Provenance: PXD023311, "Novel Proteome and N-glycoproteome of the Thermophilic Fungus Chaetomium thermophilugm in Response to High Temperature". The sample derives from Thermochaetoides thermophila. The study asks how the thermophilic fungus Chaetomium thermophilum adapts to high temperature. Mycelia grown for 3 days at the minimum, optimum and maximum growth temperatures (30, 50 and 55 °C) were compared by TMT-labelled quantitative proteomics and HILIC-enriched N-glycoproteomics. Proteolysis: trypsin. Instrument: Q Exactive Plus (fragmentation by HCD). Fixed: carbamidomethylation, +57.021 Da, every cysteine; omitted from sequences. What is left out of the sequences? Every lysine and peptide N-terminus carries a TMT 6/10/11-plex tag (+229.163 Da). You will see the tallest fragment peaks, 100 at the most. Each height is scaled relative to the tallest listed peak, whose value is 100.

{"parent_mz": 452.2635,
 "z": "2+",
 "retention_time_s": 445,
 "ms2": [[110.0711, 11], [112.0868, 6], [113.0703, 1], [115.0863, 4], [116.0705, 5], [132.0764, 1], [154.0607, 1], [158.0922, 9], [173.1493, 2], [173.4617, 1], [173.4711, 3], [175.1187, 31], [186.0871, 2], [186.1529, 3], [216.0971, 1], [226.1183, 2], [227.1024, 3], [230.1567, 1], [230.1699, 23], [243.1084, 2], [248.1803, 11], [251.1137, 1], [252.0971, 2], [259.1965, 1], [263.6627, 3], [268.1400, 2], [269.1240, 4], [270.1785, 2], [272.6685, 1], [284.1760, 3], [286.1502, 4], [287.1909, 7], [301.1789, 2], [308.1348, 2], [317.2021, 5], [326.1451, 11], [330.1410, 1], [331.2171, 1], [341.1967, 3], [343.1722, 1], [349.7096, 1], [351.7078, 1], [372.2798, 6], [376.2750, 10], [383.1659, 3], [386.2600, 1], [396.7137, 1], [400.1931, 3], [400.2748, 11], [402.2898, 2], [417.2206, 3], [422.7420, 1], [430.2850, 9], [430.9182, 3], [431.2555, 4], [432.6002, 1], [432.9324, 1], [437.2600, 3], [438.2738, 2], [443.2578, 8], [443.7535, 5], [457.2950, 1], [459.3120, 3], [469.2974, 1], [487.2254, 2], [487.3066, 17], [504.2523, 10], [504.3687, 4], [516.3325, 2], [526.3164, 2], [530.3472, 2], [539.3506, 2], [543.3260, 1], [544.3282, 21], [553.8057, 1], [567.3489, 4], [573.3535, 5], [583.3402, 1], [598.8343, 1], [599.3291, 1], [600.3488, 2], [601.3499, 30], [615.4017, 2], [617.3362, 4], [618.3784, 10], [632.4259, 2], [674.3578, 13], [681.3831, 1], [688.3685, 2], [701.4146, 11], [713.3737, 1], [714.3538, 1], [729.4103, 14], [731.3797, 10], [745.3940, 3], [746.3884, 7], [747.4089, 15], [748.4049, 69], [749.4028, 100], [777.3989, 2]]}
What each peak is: 175.1187 y1 +R, 417.2206 y4 +GGQ, 504.2523 y5 +S, 617.3362 y6 +L, 287.1909 b1 +G, 400.2748 b2 +L, 487.3066 b3 +S, 544.3282 b4 +G, 601.3499 b5 +G, 729.4103 b6 +Q, 158.0922 y1-NH3, 286.1502 y2-NH3, 343.1722 y3-NH3, 400.1931 y4-NH3, 487.2254 y5-NH3, 599.3291 y6-H2O, 469.2974 b3-H2O, 526.3164 b4-H2O, 583.3402 b5-H2O, 259.1965 a1, 372.2798 a2, 459.3120 a3, 516.3325 a4, 573.3535 a5, 701.4146 a6, 443.2578 p-H2O^2, 443.7535 p-NH3^2, 243.1084 int. GGQ, 330.1410 int. SGGQ, 112.0868 imm. R-NH3, 230.1699 intact tag
Rank 1: GLSGGQR - 99%
PTMs: only the fixed ones | Elemental formula: C34[13C]4H67N12[15N]O12 | Precursor error: -1.4 ppm | Cleavages seen: 6 of 6 | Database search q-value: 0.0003 | Precursor neutral mass: 902.512 Da | Order taken from the database: none